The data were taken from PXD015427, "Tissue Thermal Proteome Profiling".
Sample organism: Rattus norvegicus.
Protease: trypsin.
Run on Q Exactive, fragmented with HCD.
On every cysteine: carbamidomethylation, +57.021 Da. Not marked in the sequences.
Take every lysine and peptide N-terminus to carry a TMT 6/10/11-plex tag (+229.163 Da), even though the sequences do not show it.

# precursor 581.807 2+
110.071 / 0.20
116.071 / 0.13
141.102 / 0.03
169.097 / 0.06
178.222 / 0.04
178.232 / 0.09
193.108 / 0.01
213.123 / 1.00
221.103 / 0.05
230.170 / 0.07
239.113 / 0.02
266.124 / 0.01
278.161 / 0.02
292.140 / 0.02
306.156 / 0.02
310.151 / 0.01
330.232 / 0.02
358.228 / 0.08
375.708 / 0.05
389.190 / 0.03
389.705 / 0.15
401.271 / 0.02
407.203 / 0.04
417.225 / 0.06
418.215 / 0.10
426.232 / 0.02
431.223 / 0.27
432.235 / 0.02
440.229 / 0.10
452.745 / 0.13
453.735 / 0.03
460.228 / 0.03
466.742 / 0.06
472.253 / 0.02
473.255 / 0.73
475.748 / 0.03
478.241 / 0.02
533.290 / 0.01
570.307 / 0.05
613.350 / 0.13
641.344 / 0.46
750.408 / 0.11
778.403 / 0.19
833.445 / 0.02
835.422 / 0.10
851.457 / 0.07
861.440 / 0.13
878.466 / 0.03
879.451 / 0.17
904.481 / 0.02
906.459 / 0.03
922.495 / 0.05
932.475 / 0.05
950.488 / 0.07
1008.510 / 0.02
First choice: QDPAHTAPP
Reliability: 0.99
Could also be: none
Modified residues: only the fixed ones
Elemental formula: C48[13C]4H80N13[15N]O16
Explained intensity: 84%
Bonds covered: 8 of 8
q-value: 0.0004
Neutral mass: 1161.599 Da
Peak assignments: imm. H at 110.071 | y1 at 116.071 | PA-CO internal at 141.102 | PA internal at 169.097 | y2 at 213.123 | HT-H2O internal at 221.103 | whole tag at 230.170 | HT internal at 239.113 | AHT-H2O internal at 292.140 | PAH internal at 306.156 | AHT internal at 310.151 | a1 at 330.232 | b1 at 358.228 | b5^2 at 389.705 | PAHT internal at 407.203 | b6-H2O^2 at 431.223 | b6^2 at 440.229 | b7-H2O^2 at 466.742 | b2 at 473.255 | b7^2 at 475.748 | PAHTA internal at 478.241 | b3 at 570.307 | a4 at 613.350 | b4 at 641.344 | a5 at 750.408 | b5 at 778.403 | a6 at 851.457 | b6-H2O at 861.440 | b6 at 879.451 | a7 at 922.495 | b7-H2O at 932.475 | b7 at 950.488